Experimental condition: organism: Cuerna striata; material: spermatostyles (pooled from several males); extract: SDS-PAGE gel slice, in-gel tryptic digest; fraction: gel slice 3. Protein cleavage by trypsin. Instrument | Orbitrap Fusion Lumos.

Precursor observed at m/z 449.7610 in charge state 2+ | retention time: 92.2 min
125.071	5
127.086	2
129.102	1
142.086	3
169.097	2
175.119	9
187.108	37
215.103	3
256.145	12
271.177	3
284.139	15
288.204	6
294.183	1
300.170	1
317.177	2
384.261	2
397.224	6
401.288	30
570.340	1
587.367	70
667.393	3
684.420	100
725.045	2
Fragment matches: 175.12 is y1 | 187.11 is a2 | 215.10 is b2 | 256.15 is int(PW-CO) | 271.18 is y2-NH3 | 284.14 is int(PW) | 288.20 is y2 | 294.18 is y4++ | 300.17 is int(WI) | 384.26 is y3-NH3 | 397.22 is int(PWI) | 401.29 is y3 | 570.34 is y4-NH3 | 587.37 is y4 | 667.39 is y5-NH3 | 684.42 is y5
Matches:
1) DVPWILR | 99%
Mods: none; Chemical formula: C43H67N11O10; Intensity explained: 95%; Backbone bonds with an ion: 5 of 6; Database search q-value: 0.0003; Observed mass: 897.507 Da; Residues whose order the peaks leave open: D1-V2